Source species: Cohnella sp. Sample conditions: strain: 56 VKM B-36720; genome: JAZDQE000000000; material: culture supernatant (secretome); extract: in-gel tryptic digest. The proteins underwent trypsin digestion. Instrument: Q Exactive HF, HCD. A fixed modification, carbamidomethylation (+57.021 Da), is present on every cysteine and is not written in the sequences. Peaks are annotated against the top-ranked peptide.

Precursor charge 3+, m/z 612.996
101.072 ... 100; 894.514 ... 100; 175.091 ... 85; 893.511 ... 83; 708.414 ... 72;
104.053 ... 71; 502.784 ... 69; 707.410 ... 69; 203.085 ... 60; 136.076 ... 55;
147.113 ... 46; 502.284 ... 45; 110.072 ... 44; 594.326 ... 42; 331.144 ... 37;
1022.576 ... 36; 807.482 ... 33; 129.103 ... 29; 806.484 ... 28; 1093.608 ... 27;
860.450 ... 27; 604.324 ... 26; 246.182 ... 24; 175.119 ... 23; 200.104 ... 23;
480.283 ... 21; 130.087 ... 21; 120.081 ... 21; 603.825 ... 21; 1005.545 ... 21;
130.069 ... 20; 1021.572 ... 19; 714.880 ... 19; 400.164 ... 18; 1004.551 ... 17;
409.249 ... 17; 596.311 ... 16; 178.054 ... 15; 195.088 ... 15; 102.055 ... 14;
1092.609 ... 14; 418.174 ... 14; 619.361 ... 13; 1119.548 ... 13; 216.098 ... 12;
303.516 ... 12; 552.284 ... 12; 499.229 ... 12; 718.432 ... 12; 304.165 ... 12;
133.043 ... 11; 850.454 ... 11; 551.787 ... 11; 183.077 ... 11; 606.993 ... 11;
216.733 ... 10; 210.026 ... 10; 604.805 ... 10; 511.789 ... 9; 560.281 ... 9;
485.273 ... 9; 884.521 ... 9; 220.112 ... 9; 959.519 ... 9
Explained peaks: 110.072 -> H immonium; 860.450 -> y7; 175.119 -> y1; 714.880 -> y12(2+); 195.088 -> b2; 102.055 -> E immonium; 619.361 -> b6; 1119.548 -> y9; 718.432 -> b7; 304.165 -> y2; 133.043 -> C(cam) immonium; 850.454 -> y15(2+); 606.993 -> p-H2O(3+); 560.281 -> y9(2+); 959.519 -> y8
Likeliest peptide: HGLTPIVCVGEKLEER
Assignment confidence: fairly confident
Mods: only the fixed ones | Chemical formula: C79H133N23O25S | Theoretical neutral mass: 1835.9564 Da | Explained intensity: 14%